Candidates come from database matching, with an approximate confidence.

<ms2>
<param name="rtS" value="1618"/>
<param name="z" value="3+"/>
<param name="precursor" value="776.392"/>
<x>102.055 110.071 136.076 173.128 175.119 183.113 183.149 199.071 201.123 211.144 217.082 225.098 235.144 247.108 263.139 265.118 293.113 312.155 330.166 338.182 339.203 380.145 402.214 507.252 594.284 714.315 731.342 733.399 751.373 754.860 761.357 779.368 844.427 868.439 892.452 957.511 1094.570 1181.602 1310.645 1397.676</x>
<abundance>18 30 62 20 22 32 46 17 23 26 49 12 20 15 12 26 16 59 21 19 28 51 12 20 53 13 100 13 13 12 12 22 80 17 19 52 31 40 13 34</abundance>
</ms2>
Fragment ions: 102.055 (immonium E); 110.071 (immonium H); 136.076 (immonium Y); 173.128 (a2); 175.119 (y1); 183.113 (b2-H2O); 183.149 (int. PL-CO); 199.071 (int. SE-H2O); 201.123 (b2); 211.144 (int. PL); 217.082 (int. SE); 225.098 (int. SH); 235.144 (int. YV-CO); 263.139 (int. YV); 265.118 (int. EY-CO); 293.113 (int. EY); 312.155 (b3-H2O); 330.166 (b3); 338.182 (int. SHL); 339.203 (int. PLQ); 380.145 (int. SEY); 507.252 (y5); 594.284 (y6); 714.315 (y7-NH3); 731.342 (y7); 754.860 (y14-NH3++); 844.427 (y8); 868.439 (y16++); 957.511 (y9); 1094.570 (y10); 1181.602 (y11); 1310.645 (y12); 1397.676 (y13)
First choice: ISEYVPLQSESHLIHSGSTSR
How sure: firm
Not ruled out: none found
Modifications: none
Theoretical neutral mass: 2326.1553 Da
Cleavages seen: 13 of 20
Source protein: Cubilin (O3P69_001286, A0AAW0URK2)
Residues: 4108-4128
Peptide ends: one end was not made by the enzyme
Order not fixed by the main ion series: I1-S2, Y4-V5, P6-Q8, G17-S20

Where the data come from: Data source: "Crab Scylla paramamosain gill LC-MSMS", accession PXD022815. Material from Scylla paramamosain was analysed. Digestion of the proteins employed trypsin. These are HCD spectra acquired on Orbitrap Fusion Lumos.